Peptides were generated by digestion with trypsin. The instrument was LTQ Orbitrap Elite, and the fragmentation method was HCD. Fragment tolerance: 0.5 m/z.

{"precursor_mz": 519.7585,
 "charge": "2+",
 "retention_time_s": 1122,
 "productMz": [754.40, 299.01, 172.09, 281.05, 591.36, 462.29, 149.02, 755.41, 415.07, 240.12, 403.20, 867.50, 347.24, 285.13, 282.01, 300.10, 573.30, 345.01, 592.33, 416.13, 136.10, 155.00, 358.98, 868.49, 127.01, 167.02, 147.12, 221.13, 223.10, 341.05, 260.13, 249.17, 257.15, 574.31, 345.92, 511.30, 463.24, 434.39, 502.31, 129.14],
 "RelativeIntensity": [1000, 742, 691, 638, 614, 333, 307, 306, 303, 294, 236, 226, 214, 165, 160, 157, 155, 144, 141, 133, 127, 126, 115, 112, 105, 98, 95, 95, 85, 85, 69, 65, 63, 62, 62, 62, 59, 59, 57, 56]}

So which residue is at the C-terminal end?
K = lysine.

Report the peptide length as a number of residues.
It has 9 residues.

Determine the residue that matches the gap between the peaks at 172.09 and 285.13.
Observed 113.04, residue mass 113.08, matched to leucine or isoleucine (L/I).

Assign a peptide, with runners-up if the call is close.
GNIYEDSLK
How sure: confident

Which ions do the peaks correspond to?
y1 at 147.12, y2 at 260.13, y3 at 347.24, y4 at 462.29, y5 at 591.36, y6 at 754.40, y7 at 867.50, y7 2+ at 434.39, b2 at 172.09, b3 at 285.13, y1-H2O at 129.14, y5-H2O at 573.30, b2-NH3 at 155.00, a3 at 257.15, imm. Y at 136.10, y4 13C at 463.24, y5 13C at 592.33, y6 13C at 755.41, y7 13C at 868.49